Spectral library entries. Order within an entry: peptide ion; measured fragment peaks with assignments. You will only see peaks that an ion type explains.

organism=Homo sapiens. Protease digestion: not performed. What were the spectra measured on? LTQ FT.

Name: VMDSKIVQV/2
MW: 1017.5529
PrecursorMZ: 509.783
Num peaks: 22
118.086 3 y1
203.121 78 a2
228.134 15 y2-H2O
229.118 10 y2-NH3
231.115 12 b2
246.144 5 y2
331.160 7 int DSK
341.217 2 int IVQ
346.141 6 b3
428.285 3 int SKIV
444.244 15 int DSKI
460.247 3 y8^2
561.269 3 b5
586.390 6 y5
673.422 12 y6
674.352 20 b6
755.406 4 b7-H2O
771.427 14 y7-NH3
773.418 20 b7
788.449 100 y7
901.476 13 b8
919.490 39 y8
P(correct): 0.99

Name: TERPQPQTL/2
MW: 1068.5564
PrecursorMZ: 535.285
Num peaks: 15
215.138 7 y2-H2O
231.097 5 b2
233.149 26 y2
387.199 14 b3
440.250 10 y4-H2O
441.232 7 y4-NH3
458.260 17 y4
460.730 9 b8-H2O^2
526.279 13 precursor-H2O^2
584.315 11 a5
612.308 100 b5
683.371 7 y6
809.427 8 a7
837.418 88 b7
938.468 60 b8
P(correct): 0.99

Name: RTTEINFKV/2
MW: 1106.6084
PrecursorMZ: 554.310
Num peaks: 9
120.080 5 imm. F
246.181 4 y2
488.245 4 b4
601.329 2 b5
715.372 14 b6
834.445 9 a7
862.438 26 b7
973.506 4 b8-NH3
1107.612 100 precursor
P(correct): 0.98